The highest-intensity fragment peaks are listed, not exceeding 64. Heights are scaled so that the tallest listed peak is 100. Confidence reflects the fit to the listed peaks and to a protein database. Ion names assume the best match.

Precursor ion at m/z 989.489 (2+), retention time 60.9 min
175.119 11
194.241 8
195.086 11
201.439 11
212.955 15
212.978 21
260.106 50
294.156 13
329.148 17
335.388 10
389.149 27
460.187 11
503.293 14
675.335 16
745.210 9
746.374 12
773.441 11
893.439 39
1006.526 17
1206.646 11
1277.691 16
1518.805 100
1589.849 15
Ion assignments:
175.119,y1
503.293,y4
675.335,y6
746.374,y7
893.439,y8
1006.526,y9
1206.646,y11
1277.691,y12
1518.805,y15
1589.849,y16
260.106,b2
389.149,b3
460.187,b4
329.148,internal QEA
Best hit: MQEAPGSATVIFAGDTNLR
Match probability: 0.99
Elemental formula: C84H136N24O29S
Calculated mass: 1976.9626 Da
Share of listed intensity explained: 76%
Bonds covered: 11 of 18
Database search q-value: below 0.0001
Protein's organism: Bos taurus
Stretches of unproven order: M1-Q2, P5-S7, T9-V10, G14-D15, T16-L18

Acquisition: Sample: Bos taurus. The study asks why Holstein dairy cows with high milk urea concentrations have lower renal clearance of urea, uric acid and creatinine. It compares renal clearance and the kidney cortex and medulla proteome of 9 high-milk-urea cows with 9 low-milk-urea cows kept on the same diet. Experimental condition: strain: German Holstein; material: kidney cortex and medulla; medium: total mixed ration, 15% crude protein. The proteins were cleaved with trypsin. The experiment used Q Exactive HF as its mass spectrometer.